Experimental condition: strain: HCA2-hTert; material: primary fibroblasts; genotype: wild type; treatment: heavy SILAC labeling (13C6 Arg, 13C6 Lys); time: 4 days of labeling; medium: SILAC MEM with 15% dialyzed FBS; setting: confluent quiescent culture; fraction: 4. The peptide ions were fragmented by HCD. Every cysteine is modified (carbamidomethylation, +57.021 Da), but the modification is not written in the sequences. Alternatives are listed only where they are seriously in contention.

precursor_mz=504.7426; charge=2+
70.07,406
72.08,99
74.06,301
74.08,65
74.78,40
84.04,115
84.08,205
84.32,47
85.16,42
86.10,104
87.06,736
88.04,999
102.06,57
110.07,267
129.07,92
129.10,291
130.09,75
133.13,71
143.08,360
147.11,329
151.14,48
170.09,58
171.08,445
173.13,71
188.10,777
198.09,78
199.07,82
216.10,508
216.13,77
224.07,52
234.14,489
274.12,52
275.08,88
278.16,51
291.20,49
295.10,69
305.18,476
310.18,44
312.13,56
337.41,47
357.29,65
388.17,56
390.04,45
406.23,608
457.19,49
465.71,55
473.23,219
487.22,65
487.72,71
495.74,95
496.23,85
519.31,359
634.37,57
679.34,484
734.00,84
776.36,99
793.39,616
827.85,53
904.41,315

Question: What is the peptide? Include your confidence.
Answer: {"NTNCLTASK": "almost certain"}

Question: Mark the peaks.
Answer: immonium T at 74.06, immonium K-NH3 at 84.08, immonium L/I at 86.10, a1 at 87.06, y1-H2O at 129.10, y1-NH3 at 130.09, y1 at 147.11, a2 at 188.10, b2-H2O at 198.09, b2-NH3 at 199.07, b2 at 216.10, y2-H2O at 216.13, y2 at 234.14, internal-NC at 275.08, y3 at 305.18, b3-H2O at 312.13, internal-NCL at 388.17, y4 at 406.23, parent-H2O²⁺ at 495.74, parent-NH3²⁺ at 496.23, y5 at 519.31, y6 at 679.34, y7-NH3 at 776.36, y7 at 793.39